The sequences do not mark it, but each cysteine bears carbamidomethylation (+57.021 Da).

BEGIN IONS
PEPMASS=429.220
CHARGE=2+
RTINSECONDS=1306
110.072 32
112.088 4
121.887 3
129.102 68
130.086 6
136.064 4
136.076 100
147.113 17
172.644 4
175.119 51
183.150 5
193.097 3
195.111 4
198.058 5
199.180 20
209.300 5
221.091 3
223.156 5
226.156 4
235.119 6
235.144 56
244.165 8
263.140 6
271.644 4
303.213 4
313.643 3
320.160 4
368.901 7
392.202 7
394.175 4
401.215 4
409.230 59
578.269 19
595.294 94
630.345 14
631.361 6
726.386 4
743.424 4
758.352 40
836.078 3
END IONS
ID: VYGEPHR (probable, 90%)
PTMs: none
Formula: C38H56N12O11
Theoretical neutral mass: 856.4192 Da
Explained intensity: 69%
From protein: Protein transport protein Sec24A (SEC24A, O95486)
Location: 473-479
Neutral mass: 856.425 Da
Labelled peaks: Imm-H 110.072 | Imm-R-17 112.088 | Imm-Y 136.076 | y1 175.119 | internal-YG-28 193.097 | internal-YG 221.091 | internal-PH 235.119 | a2 235.144 | b2 263.140 | b3 320.160 | y3-17 392.202 | y3 409.230 | y5-17 578.269 | y5 595.294 | y6 758.352

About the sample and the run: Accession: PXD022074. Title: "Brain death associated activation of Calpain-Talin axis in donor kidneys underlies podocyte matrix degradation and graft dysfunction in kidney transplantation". Sample source (organism): Homo sapiens. Sample details: run type: fraction series; material: kidney cortex biopsy, pooled; fraction: gel slice 07. The digestion used trypsin. The peptides were measured on Q Exactive HF.